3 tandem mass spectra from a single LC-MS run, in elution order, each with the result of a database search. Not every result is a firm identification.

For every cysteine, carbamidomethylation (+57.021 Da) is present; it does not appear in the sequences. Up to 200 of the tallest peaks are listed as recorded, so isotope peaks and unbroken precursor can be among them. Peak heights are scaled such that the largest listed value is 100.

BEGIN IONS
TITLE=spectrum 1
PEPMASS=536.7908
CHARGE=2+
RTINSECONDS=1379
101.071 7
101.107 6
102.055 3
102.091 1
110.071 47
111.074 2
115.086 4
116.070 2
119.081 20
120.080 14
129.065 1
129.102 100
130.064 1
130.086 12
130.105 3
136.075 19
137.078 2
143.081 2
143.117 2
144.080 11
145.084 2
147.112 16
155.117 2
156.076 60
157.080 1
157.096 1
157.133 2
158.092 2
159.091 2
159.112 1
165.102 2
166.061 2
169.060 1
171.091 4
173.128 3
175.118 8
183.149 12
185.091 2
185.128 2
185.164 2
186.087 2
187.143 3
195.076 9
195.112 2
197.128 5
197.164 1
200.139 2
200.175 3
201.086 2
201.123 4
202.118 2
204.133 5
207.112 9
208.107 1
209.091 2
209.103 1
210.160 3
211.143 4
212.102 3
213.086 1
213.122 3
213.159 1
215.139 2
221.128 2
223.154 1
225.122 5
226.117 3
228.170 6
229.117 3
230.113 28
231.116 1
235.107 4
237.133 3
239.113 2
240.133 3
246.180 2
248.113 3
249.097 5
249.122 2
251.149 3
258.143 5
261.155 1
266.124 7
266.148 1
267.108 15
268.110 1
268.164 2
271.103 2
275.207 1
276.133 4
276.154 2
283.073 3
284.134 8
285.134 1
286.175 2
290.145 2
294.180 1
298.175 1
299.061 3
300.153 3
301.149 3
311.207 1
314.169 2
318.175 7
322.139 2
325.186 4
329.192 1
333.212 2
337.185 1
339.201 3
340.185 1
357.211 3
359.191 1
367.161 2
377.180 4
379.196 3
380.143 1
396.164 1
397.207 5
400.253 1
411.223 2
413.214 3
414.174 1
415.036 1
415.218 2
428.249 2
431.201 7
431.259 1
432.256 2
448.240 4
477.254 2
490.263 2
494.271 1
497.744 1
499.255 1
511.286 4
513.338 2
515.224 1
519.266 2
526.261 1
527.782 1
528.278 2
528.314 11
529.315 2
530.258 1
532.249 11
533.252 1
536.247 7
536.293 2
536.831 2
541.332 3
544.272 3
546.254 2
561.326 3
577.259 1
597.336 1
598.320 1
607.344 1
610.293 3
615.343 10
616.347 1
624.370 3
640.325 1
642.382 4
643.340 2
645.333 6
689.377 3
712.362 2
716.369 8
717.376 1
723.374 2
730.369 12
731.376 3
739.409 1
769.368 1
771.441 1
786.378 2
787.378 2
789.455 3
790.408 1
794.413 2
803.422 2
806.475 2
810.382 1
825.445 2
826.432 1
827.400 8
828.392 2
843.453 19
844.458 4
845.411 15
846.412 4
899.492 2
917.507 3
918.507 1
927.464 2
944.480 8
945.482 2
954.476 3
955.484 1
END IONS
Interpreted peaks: y1 +H 156.076 | y2 +Q 284.134 | y3 +F 431.201 | y4 +T 532.249 | y5 +L 645.333 | y6 +A 716.369 | y7 +E 845.411 | y8 +V 944.480 | b2 +KV 228.170 | b3 +E 357.211 | b4 +A 428.249 | b5 +L 541.332 | b6 +T 642.382 | b8 +FQ 917.507 | y2-H2O 266.124 | y2-NH3 267.108 | y3-NH3 414.174 | y4-NH3 515.224 | y7-H2O 827.400 | y7-NH3 828.392 | b2-H2O 210.160 | b2-NH3 211.143 | b3-H2O 339.201 | b3-NH3 340.185 | b4-NH3 411.223 | b6-H2O 624.370 | b7-H2O 771.441 | b8-H2O 899.492 | a1 101.107 | a2 200.175 | a4 400.253 | a5 513.338 | parent-H2O++ 527.782 | parent-NH3++ 528.278 | int ALT-H2O 268.164 | int ALT 286.175 | int VEA 300.153 | int EAL 314.169 | int TFQ 377.180 | int EALT 415.218 | int LTFQ 490.263 | imm Q 101.071 | imm E 102.055 | imm H 110.071 | imm F 120.080 | imm H iso1 111.074 | y1 iso1 157.080 | y2-NH3 iso1 268.110 | y4 iso1 533.252 | y6 iso1 717.376 | y7 iso1 846.412 | b8 iso1 918.507 | y8 iso1 945.482
Candidate peptides: {"KVEALTFQH": "secure, 99%"}
Modifications: none
Chemical formula: C49H77N13O14
Precursor neutral mass: 1071.567 Da

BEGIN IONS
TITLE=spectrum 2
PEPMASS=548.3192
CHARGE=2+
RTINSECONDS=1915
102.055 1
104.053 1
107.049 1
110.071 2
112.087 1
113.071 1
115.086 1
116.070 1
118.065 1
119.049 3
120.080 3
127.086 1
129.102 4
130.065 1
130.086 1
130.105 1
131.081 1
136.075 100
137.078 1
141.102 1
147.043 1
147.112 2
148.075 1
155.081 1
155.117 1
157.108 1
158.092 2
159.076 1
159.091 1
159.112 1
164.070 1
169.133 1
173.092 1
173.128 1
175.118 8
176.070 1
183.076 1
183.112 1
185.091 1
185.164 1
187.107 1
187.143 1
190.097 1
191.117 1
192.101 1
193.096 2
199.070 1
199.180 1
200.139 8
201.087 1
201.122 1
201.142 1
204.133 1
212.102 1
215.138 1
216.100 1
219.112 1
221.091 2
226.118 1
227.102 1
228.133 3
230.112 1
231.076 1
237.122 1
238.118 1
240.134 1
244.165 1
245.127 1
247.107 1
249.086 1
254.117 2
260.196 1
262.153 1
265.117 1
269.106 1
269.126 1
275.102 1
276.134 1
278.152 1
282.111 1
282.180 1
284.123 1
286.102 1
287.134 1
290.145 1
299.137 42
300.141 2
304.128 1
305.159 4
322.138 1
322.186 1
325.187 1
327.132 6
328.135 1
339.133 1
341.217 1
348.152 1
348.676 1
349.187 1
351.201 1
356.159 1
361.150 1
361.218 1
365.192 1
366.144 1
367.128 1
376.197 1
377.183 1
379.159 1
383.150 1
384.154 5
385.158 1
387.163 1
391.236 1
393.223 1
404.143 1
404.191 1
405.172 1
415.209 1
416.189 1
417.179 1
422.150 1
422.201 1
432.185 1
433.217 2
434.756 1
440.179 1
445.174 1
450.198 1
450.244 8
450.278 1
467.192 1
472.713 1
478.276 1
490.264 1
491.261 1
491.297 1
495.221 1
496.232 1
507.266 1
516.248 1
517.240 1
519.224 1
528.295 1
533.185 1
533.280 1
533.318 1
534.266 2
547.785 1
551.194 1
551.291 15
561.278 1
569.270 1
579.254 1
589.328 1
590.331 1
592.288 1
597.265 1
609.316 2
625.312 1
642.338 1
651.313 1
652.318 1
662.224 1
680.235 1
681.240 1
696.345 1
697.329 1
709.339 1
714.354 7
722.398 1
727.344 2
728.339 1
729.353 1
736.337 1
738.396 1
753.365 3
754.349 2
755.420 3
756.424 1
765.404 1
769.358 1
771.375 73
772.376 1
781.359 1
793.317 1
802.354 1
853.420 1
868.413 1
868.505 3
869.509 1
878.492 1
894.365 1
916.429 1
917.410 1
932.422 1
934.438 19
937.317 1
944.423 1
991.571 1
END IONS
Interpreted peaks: y1 +K 147.112 | y2 +I 260.196 | y3 +M 391.236 | y4 +H 528.295 | y5 +N 642.338 | y6 +L 755.420 | y7 +L 868.505 | y7++ 434.756 | y8++ +L 491.297 | b2 +NL 228.133 | b3 +L 341.217 | y1-H2O 129.102 | y1-NH3 130.086 | y5-NH3 625.312 | y6-NH3 738.396 | a2 200.139 | imm M 104.053 | imm H 110.071 | y1-H2O iso1 130.105 | a2 iso1 201.142 | y6 iso1 756.424 | y7 iso1 869.509
Candidate peptides: {"NLLLNHMIK": "favoured, 70%"}
Precursor neutral mass: 1094.624 Da

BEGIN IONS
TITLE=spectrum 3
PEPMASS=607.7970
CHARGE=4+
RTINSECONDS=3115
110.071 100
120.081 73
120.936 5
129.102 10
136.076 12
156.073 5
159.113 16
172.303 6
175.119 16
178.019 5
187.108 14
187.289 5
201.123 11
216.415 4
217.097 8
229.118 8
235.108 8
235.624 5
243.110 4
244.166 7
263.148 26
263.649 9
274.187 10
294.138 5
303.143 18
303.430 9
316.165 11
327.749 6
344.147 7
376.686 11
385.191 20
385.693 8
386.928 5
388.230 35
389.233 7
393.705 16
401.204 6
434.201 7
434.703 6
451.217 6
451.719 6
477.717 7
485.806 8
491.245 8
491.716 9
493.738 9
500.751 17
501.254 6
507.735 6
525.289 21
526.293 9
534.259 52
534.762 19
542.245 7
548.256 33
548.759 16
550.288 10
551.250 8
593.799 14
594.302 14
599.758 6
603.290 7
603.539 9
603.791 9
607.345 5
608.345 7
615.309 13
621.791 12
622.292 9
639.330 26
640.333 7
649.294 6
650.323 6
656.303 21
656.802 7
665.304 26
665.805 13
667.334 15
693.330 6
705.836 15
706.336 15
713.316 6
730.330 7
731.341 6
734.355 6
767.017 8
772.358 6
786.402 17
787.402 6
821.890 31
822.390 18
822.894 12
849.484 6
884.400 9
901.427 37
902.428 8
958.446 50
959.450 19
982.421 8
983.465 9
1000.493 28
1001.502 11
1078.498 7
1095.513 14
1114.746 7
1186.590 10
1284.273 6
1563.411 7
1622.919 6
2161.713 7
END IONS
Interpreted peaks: y1 +R 175.119 | y2 +V 274.187 | y3 +N 388.230 | y4 +H 525.289 | y4++ 263.148 | y5 +N 639.330 | y6 +F 786.402 | y6++ 393.705 | y7 +D 901.427 | y7++ 451.217 | y8 +V 1000.493 | y8++ 500.751 | y9++ +V 550.288 | y10 +S 1186.590 | y10++ 593.799 | y11++ +F 667.334 | y19+++ 772.358 | b2 +LD 229.118 | b3 +D 344.147 | b8 958.446 | b9 +H 1095.513 | b9++ 548.256 | b10++ +F 621.791 | b11++ +S 665.304 | b14++ +VVD 821.890 | y6-NH3++ 385.191 | y7-NH3 884.400 | y8-NH3 983.465 | b11-H2O++ 656.303 | b12-H2O++ 705.836 | b12-NH3++ 706.336 | a2 201.123 | parent-H2O++++ 603.290 | parent-NH3++++ 603.539 | int SV-CO 159.113 | int SV 187.108 | int FS-H2O 217.097 | int FS 235.108 | int SVVD 401.204 | imm H 110.071 | imm F 120.081 | y4++ iso1 263.649 | y6-NH3++ iso1 385.693 | y3 iso1 389.233 | y7++ iso1 451.719 | y8++ iso1 501.254 | y4 iso1 526.293 | b9++ iso1 548.759 | y10++ iso1 594.302 | parent-NH3++++ iso1 603.791 | b10++ iso1 622.292 | y5 iso1 640.333 | b11-H2O++ iso1 656.802 | b11++ iso1 665.805 | y6 iso1 787.402 | b14++ iso1 822.390 | b14++ iso2 822.894 | y7 iso1 902.428 | b8 iso1 959.450 | y8 iso1 1001.502
Candidate peptides: {"LDDLRTEDHFSVVDFNHNVR": "secure, 99%"}
Modifications: none
Chemical formula: C105H158N32O35
Precursor neutral mass: 2427.159 Da

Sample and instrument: The digestion used trypsin. Mass spectrometer used: Q Exactive HF-X.